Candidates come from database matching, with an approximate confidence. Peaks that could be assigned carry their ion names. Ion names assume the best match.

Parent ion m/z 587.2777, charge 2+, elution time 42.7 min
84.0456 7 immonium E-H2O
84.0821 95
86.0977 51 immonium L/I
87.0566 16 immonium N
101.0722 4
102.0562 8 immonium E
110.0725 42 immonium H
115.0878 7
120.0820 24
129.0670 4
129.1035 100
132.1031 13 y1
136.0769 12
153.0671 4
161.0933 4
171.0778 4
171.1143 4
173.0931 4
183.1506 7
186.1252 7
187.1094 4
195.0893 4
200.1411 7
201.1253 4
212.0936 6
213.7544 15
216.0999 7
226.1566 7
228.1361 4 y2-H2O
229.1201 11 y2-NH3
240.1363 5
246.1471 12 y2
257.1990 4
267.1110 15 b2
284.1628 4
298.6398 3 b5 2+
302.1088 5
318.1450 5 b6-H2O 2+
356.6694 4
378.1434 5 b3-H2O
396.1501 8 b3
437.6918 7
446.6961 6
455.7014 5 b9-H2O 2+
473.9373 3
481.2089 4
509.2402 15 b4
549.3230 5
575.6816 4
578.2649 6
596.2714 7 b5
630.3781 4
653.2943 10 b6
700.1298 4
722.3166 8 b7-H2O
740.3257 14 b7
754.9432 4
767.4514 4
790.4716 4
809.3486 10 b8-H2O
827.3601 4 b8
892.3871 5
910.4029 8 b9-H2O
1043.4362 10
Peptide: HEELSGSSTNL
Posterior probability: 0.99
Error: +8.4 ppm | Bonds covered: 9 of 10 | Protein: Homeobox protein Meis2 (MEIS2, O14770) | Observed mass: 1172.541 Da | Order taken from the database: H1-E2

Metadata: The sample material stems from Homo sapiens. Experimental condition: strain: HAP1; material: cultured cells; extract: HLA class I immunopeptides (W6/32 immunoprecipitation). These peptides were analyzed without prior protease digestion. Instrument: Q Exactive HF (fragmentation by HCD).